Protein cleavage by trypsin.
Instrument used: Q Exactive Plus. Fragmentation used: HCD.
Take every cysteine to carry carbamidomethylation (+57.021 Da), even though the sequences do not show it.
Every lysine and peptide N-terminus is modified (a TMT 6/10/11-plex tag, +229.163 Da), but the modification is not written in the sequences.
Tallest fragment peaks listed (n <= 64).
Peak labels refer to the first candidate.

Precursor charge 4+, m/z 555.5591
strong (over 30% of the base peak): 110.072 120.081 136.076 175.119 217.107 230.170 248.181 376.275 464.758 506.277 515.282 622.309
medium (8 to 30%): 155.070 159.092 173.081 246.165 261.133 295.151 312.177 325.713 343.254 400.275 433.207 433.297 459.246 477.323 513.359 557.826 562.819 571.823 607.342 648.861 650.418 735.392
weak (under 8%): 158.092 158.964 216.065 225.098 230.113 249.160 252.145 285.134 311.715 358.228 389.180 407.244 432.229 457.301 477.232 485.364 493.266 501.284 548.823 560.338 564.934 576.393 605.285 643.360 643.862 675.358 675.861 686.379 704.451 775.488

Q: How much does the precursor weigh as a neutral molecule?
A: The calculation (m/z − 1.00728) × 4 returns 2218.207 Da.

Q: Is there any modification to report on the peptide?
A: Modifications to report: none.

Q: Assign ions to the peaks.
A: 175.119 [y1 +R], 312.177 [y2 +H], 459.246 [y3 +F], 622.309 [y4 +Y], 735.392 [y5 +I], 343.254 [b1 +L], 400.275 [b2 +G], 513.359 [b3 +L], 650.418 [b4 +H], 325.713 [b4++], 407.244 [b5++ +Y], 464.758 [b6++ +D], 515.282 [b7++ +T], 571.823 [b8++ +L], 607.342 [b9++ +A], 686.379 [b11++ +TG], 158.092 [y1-NH3], 295.151 [y2-NH3], 605.285 [y4-NH3], 506.277 [b7-H2O++], 562.819 [b8-H2O++], 648.861 [b10-H2O++], 485.364 [a3], 230.113 [ATG internal], 285.134 [FH internal], 110.072 [imm. H], 120.081 [imm. F], 136.076 [imm. Y], 230.170 [intact tag]

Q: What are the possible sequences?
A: LGLHYDTLATGIIYFHR
Conf.: 0.99

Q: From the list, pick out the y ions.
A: y1, y2, y3, y4 and y5.

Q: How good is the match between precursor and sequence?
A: The calculated value is m/z 555.5598, and the resulting error is -1.3 ppm.

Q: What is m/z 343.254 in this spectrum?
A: The ion at m/z 343.254 is b1, corresponding to the first residue (L), charge 1+.